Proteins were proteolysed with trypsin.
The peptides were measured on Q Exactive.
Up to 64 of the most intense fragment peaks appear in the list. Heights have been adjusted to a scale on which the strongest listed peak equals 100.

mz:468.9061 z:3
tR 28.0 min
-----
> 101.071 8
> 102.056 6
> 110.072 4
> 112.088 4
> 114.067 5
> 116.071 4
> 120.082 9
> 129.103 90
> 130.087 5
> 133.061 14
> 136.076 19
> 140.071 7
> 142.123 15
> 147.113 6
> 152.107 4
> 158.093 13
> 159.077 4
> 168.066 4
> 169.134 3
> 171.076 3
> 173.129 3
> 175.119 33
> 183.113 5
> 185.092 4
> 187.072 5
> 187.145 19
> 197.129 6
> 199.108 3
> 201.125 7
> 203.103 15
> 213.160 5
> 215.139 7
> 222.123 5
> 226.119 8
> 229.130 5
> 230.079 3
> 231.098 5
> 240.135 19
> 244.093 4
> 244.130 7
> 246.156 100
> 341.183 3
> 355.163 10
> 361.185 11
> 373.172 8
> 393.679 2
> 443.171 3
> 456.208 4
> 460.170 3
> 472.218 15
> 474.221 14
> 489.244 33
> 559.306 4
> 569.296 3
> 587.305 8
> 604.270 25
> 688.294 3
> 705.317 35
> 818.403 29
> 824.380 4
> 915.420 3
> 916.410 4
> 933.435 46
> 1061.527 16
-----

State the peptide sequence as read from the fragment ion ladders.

A precursor at m/z 468.9061 with charge 3+ means a neutral mass of 1403.696 Da.

y series, reading in from the C-terminus, initial value water plus a proton (19.018):
y1 175.119: +156.101 = R
y2 246.156: +71.037 = A
y3 361.185: +115.029 = D
y4 489.244: +128.059 = Q
y5 604.270: +115.026 = D
y6 705.317: +101.047 = T
y7 818.403: +113.086 = L/I
y8 933.435: +115.032 = D
y9 1061.527: +128.092 = K
From the final y ion to the whole peptide (MH+): 343.18 = an unresolved gap

Start at 1.007 (a proton) and follow the b series from the N-terminus:
b2 215.139: +214.132 = a gap consistent with L/I + T
b(n) 587.305: +372.166 = maybe W + W

Given the precursor mass, the b ion at 215.139 and the y ion at 1061.527 break bonds that are 129.05 apart: E

These singly charged ions give only part of the sequence: [214.132 Da]EKDLTDQDAR. L = Leu or Ile.

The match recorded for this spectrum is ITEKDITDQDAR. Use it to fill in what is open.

214.132: IT, 214.132 by calculation
The peptide's calculated mass is 1403.689 Da.

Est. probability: 0.99
Explained peaks: y2 (246.156), y8 (933.435), y6 (705.317), y1 (175.119), y4 (489.244), y7 (818.403), y5 (604.270), a2 (187.145), y9 (1061.527), y4-17 (472.218), internal TE-28 (203.103), internal TEKD (474.221), y1-17 (158.093), y3 (361.185), internal EKD-18 (355.163), b5 (587.305), internal EKD (373.172), immonium Q (101.071), b2 (215.139), internal KD (244.130), immonium E (102.056), b2-18 (197.129), y2-17 (229.130), internal DA (187.072), internal TE (231.098), y8-17 (916.410), internal DQ (244.093), internal DA-28 (159.077), immonium R-17 (112.088), a5 (559.306), internal TDQD (460.170), b5-18 (569.296), y8-18 (915.420), y6-17 (688.294)